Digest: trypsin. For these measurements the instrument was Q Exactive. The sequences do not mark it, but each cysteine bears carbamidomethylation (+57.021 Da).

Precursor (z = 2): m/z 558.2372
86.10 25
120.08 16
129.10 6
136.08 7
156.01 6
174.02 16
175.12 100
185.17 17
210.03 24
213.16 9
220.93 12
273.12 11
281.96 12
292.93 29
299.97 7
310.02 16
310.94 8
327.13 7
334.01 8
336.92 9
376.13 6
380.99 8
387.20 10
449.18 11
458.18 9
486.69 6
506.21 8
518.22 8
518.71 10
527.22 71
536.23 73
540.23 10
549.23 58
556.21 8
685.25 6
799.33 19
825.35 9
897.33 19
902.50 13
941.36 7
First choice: no reliable match
Neutral mass: 1114.460 Da